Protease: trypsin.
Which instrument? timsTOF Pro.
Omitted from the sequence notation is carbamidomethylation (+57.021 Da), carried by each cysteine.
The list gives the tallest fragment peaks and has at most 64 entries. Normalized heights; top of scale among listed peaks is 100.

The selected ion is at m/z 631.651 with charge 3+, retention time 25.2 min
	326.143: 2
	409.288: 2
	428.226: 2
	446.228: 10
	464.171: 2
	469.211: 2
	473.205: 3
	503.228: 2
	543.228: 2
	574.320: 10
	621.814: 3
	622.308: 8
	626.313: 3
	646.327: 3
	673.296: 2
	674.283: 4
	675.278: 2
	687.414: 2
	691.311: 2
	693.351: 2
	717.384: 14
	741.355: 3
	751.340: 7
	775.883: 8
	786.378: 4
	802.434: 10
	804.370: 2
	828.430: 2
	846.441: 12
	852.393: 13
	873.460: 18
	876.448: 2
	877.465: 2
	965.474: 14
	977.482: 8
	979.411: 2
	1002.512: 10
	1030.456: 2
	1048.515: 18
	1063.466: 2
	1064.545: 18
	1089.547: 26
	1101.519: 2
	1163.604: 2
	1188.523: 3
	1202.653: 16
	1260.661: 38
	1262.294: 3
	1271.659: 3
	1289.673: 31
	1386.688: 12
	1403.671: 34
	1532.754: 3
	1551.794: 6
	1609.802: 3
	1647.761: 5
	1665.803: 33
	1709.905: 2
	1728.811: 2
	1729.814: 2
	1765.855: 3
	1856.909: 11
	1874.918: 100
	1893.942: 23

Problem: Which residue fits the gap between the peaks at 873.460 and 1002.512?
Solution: Taking the difference yields 129.052, in agreement with glutamate (E), residue mass 129.043.

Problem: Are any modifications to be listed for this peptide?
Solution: No, none to report.

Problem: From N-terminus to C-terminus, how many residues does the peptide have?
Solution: Peptide length = 17 residues.

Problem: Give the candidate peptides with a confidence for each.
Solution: QVDFNSLSEADIKPSDK
Chance of being right: 99%

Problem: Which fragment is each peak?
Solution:
1665.803	y15
1289.673	y12
1089.547	y10
873.460	y8
1386.688	y13-17
574.320	y5
446.228	y4
802.434	y7
1002.512	y9
775.883	y14^2
1647.761	y15-18
786.378	b7-18
674.283	b6-17
1532.754	y14-18
1271.659	y12-18
1188.523	b11-18
473.205	b4-17
687.414	y6
1729.814	b16-17
428.226	y8-18^2
693.351	y13-18^2
691.311	b6
673.296	b6-18
1728.811	b16-18

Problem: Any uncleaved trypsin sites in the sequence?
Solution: Missed sites: 0.

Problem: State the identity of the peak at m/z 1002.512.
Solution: The m/z 1002.512 peak is y9, meaning the last 9 residues (EADIKPSDK), charge 1+.